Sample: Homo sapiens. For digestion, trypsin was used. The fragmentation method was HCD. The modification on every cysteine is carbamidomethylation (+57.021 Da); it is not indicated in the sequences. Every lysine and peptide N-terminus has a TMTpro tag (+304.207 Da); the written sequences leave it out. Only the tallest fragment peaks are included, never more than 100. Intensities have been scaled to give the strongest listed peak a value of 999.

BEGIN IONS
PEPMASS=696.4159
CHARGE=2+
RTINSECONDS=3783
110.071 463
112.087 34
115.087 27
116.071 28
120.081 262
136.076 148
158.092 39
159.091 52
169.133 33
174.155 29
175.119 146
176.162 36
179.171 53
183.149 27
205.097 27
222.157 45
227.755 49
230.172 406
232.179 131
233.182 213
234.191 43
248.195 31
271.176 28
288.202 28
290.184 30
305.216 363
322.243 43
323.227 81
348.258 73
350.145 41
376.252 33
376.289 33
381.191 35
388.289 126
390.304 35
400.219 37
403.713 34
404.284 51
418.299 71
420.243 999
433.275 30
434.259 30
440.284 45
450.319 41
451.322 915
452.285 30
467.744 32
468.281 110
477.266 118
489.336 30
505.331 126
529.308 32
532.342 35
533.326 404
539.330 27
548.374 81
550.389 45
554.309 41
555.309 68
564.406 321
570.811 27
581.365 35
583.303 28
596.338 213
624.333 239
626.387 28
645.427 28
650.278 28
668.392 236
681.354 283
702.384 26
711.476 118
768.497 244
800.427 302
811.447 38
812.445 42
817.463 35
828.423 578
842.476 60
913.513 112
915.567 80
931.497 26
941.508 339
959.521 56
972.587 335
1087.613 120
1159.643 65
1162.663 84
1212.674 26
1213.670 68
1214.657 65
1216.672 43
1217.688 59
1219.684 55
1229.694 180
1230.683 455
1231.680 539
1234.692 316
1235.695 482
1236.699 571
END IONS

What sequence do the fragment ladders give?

The precursor ion at m/z 696.4159 carries charge 2+, so its neutral mass is 1390.817 Da.

y ladder as read from the C-terminus, with water plus a proton (19.018) as the base:
y1 451.322: +432.304 = K(+304.21)
y2 564.406: +113.084 = L/I
y3 711.476: +147.070 = F
y4 768.497: +57.021 = G
y5 915.567: +147.070 = F
y6 972.587: +57.020 = G
Remaining mass between the last y ion and MH+: 419.24 = D with the terminal +304.21

Reading the b ions from the N-terminus, with a proton (1.007) as the start:
b1 420.243: +419.236 = D with the terminal +304.21
b2 477.266: +57.023 = G
b3 624.333: +147.067 = F
b4 681.354: +57.021 = G
b5 828.423: +147.069 = F
b6 941.508: +113.085 = L/I
End of the b ladder to MH+ - H2O: 432.31 = K(+304.21)

Calculated mass 1390.811 Da; matched peptide DGFGFIK. The ladders do not distinguish L from I.

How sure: 99%
Ions assigned:
120.081: immonium F
305.216: cleaved tag
420.243: b1
451.322: y1
477.266: b2
564.406: y2
596.338: a3
624.333: b3
681.354: b4
711.476: y3
768.497: y4
800.427: a5
828.423: b5
913.513: a6
915.567: y5
941.508: b6
972.587: y6